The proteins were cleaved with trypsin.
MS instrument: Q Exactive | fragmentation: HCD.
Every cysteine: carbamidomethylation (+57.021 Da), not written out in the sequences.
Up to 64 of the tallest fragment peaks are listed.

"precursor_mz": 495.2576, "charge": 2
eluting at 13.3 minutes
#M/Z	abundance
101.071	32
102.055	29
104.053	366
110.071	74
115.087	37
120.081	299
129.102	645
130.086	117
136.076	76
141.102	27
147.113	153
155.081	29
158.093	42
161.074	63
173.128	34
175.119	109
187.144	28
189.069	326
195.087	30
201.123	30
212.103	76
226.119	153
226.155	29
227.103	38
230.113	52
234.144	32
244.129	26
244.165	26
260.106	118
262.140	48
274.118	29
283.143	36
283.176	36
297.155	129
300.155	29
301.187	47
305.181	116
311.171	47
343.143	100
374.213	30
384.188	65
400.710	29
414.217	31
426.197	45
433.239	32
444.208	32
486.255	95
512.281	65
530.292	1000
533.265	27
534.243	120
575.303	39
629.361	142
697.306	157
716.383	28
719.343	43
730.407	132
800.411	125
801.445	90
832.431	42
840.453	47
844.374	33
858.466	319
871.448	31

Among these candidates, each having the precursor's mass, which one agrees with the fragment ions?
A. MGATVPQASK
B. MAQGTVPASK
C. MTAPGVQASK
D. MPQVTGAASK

Chosen: A (MGATVPQASK). The b and y ion matches total 11 for A, 4 for B, 5 for C and 5 for D.

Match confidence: 0.99
Marked peaks: 147.113 y1 +K | 234.144 y2 +S | 305.181 y3 +A | 433.239 y4 +Q | 530.292 y5 +P | 629.361 y6 +V | 730.407 y7 +T | 801.445 y8 +A | 858.466 y9 +G | 189.069 b2 +MG | 260.106 b3 +A | 129.102 y1-H2O | 130.086 y1-NH3 | 512.281 y5-H2O | 840.453 y9-H2O | 343.143 b4-H2O | 161.074 a2 | 486.255 parent-H2O++ | 173.128 int. TV-CO | 201.123 int. TV | 212.103 int. GAT-H2O | 226.119 int. PQ | 230.113 int. GAT | 297.155 int. PQA | 384.188 int. PQAS | 101.071 Imm-Q | 104.053 Imm-M